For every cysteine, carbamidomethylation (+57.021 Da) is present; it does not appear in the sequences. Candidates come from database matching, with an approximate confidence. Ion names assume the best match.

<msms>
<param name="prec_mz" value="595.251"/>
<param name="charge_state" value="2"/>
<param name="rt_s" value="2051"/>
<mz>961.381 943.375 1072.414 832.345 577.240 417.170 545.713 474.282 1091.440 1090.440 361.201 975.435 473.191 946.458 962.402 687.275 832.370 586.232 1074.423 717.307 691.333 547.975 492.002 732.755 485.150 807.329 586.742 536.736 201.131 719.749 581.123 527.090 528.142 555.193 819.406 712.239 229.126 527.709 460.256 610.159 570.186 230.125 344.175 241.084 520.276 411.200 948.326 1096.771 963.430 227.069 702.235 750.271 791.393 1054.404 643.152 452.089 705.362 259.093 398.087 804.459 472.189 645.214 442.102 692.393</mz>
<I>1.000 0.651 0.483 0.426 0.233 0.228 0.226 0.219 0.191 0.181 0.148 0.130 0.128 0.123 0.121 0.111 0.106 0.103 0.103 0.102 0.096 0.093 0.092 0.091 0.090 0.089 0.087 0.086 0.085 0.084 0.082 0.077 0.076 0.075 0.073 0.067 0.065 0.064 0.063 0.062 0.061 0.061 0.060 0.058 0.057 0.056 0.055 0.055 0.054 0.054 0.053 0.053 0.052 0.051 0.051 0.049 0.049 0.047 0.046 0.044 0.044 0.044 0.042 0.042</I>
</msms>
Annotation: 961.381 y6+, 943.375 y6-H2O+, 1072.414 y7-H2O+, 832.345 y5+, 545.713 y7++, 474.282 y3+, 1091.440 y7+ iso1, 1090.440 y7+, 361.201 y2+, 473.191 b4+, 717.307 y4+, 586.742 parent-NH3++, 344.175 y2-NH3+, 241.084 int. EE-H2O, 259.093 int. EE, 472.189 y6-H2O++
Proposed peptide: VEEDY(ph)LWR [99%]
Theoretical neutral mass: 1188.4853 Da
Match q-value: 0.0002
Stretches of unproven order: W7-R8

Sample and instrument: Taxonomy: Homo sapiens. Sample details: strain: HEK293T; material: cell lysate; extract: TiO2 phosphopeptide enrichment. The proteins had been digested by trypsin.